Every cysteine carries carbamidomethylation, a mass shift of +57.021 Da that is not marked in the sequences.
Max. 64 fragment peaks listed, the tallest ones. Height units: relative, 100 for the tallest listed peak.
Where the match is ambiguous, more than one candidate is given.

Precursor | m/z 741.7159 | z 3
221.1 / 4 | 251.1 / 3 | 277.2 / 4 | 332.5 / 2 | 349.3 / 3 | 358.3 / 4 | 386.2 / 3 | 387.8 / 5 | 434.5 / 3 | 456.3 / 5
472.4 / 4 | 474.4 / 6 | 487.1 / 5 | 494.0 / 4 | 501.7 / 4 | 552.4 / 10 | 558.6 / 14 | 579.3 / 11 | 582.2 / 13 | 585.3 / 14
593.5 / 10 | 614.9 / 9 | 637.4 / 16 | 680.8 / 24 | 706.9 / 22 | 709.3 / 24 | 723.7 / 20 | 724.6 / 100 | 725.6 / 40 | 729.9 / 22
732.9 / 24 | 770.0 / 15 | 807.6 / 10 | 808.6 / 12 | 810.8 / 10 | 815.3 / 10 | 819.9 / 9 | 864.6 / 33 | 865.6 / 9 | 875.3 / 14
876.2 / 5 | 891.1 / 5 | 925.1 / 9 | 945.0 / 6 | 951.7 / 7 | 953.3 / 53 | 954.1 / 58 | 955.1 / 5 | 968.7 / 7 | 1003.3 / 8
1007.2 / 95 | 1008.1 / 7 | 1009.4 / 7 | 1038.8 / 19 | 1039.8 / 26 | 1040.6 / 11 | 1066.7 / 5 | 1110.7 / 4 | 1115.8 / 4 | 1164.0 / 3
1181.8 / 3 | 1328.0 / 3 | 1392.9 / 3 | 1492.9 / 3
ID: GNKGDITPLM[Oxidation]AASSGGYLDIVK, 90%
Modifications: oxidation on M10
Elemental formula: C96H159N25O33S
Precursor error: +0.3 ppm
Share of listed intensity explained: 21%
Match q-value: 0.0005
Protein match: Ankyrin repeat and KH domain-containing protein 1 (ANKHD1, Q8IWZ3)
Residues: 268-289
Precursor neutral mass: 2222.126 Da
Residues whose order the peaks leave open: G1-D5, T7-A12, G16-L18, D19-K22
Fragment assignments:
864.6,y8
709.3,b15^2
680.8,b14^2
1038.8,y10
875.3,b18^2
585.3,b6
807.6,y7
593.5,b12^2
865.6,y8 13C
819.9,y16^2
951.7,y9
474.4,y4
456.3,y4-18
472.4,b5

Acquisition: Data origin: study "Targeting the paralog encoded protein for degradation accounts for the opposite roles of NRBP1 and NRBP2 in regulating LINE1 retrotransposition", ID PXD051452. Organism of origin: Homo sapiens. Experimental condition: strain: MCF-7; material: cells; extract: immunoprecipitate, in-gel trypsin digest. enzyme=trypsin. Low-resolution MS/MS; allow 0.5 m/z on fragment masses.